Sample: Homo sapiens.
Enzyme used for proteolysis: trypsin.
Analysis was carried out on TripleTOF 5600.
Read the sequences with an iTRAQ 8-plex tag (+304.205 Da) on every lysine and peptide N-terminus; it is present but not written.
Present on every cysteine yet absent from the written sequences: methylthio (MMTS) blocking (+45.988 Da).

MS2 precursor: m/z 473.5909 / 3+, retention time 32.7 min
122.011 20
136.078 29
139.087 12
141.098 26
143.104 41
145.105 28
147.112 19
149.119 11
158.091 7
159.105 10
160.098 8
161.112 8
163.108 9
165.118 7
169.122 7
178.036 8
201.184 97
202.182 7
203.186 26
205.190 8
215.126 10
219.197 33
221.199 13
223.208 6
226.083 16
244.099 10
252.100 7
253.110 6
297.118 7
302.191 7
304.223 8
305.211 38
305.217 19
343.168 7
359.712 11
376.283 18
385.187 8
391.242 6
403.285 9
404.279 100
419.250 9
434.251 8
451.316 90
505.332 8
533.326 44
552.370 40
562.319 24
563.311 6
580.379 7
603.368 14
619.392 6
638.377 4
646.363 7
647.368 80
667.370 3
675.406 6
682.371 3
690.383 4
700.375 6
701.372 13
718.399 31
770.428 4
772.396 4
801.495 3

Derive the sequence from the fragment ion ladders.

From precursor m/z 473.5909 and charge 3+, the neutral mass comes to 1417.751 Da.

y-ion ladder, read starting at the C-terminus, from H2O plus a proton (19.018):
y1 451.316: +432.298 = K(+304.21)
y2 552.370: +101.054 = T
y3 701.372: +149.002 = C(+45.99)
y4 772.396: +71.024 = A
What remains between the final y ion and the whole peptide (MH+)? 646.36 = an unread stretch

b ladder as read from the N-terminus, with a proton (1.007) as the base:
b1 404.279: +403.272 = V with the terminal +304.21
b2 533.326: +129.047 = E
b3 647.368: +114.042 = N
b4 718.399: +71.031 = A
Mass difference, last b ion to MH+ minus H2O: 682.35 = an unread stretch

The matching sequence is VENACTK, which has a calculated mass of 1417.752 Da.

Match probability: 98%
Peak identities: 451.316 (y1+); 552.370 (y2+); 701.372 (y3+); 772.396 (y4+); 404.279 (b1+); 533.326 (b2+); 647.368 (b3+); 718.399 (b4+); 376.283 (a1+); 505.332 (a2+); 305.211 (whole tag)